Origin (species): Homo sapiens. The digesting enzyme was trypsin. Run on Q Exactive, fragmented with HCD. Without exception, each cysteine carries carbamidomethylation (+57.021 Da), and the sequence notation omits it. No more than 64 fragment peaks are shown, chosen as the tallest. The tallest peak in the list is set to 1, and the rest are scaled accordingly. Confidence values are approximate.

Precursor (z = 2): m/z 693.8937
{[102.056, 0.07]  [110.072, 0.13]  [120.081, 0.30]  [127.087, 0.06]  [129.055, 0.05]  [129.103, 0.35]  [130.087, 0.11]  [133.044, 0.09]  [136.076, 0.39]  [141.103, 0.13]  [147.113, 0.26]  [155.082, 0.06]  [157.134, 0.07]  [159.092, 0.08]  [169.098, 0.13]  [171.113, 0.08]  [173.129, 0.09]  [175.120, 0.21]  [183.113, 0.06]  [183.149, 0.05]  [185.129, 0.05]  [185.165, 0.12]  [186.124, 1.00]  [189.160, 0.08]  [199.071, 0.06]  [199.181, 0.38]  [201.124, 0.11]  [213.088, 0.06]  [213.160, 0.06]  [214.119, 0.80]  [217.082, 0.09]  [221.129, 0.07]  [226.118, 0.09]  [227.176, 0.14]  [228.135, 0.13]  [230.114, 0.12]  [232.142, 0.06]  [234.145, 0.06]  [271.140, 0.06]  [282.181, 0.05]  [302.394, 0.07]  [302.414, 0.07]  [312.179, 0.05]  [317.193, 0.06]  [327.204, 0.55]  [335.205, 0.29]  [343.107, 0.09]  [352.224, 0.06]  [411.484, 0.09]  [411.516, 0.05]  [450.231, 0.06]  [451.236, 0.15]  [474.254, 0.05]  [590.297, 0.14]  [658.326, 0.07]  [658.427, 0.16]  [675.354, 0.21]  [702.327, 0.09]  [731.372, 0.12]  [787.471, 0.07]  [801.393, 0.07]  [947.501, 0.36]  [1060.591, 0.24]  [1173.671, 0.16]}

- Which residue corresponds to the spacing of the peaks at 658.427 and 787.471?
  Here the gap is 129.044, a match for glutamate (E) with its residue mass of 129.043.

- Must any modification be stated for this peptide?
  Yes. Mods: a diglycine remnant of ubiquitin on K8.

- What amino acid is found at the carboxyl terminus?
  Lysine, K.

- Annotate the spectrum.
  102.056  E immonium
129.103  y(1)-H2O
130.087  y(1)-NH3
133.044  C(cam) immonium
147.113  y(1)
186.124  a(2)
214.119  b(2)
327.204  b(3)
474.254  y(7)²⁺
658.427  y(5)
787.471  y(6)
947.501  y(7)
1060.591  y(8)
1173.671  y(9)

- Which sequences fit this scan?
  NVLICEGK(gg)LVK, probability 99%

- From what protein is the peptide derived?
  Platelet-derived growth factor receptor beta (PDGFRB, P09619), residues 831 to 841.